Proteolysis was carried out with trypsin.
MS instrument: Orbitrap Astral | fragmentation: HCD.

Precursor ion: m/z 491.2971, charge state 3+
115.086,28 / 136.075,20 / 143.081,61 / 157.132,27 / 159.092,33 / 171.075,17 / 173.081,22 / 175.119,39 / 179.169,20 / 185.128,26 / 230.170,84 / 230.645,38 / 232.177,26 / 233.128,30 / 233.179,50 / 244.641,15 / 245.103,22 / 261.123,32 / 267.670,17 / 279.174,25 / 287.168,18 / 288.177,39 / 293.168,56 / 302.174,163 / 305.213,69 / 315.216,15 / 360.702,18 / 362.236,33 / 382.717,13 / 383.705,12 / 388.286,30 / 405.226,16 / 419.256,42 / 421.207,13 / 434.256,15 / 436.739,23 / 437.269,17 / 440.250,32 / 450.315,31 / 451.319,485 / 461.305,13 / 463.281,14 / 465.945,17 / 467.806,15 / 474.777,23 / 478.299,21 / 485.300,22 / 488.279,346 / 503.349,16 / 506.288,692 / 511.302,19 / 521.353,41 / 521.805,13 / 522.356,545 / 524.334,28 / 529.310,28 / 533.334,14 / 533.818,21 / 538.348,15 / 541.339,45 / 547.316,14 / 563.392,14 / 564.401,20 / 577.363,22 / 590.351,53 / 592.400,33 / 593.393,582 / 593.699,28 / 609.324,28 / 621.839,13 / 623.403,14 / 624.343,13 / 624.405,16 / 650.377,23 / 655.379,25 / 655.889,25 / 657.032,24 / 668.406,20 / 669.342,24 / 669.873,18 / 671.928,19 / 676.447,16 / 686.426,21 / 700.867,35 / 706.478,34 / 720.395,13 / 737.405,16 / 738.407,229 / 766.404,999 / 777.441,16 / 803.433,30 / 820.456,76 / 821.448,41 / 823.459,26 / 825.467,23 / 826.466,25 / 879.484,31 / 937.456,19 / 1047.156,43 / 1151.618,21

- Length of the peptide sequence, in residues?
  9 residues in total.

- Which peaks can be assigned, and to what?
  y_1 (451.319); y_2 (522.356); y_3 (593.393); y_4 (706.478); b_1 (362.236); b_2 (419.256); b_3 (506.288); b_5 (766.404); b_6 (879.484); y_8-NH3^2+ (547.316); b_3-H2O (488.279); a_5 (738.407); internal AA-CO (115.086); internal AA (143.081); internal IA-CO (157.132); internal IA (185.128); internal PY-CO (233.128); internal PY (261.123); Y immonium (136.075); cleaved tag (305.213)

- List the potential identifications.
  (+304.21)-GGSPYIAAK(+304.21)
P(correct): 0.99
Alternatives: none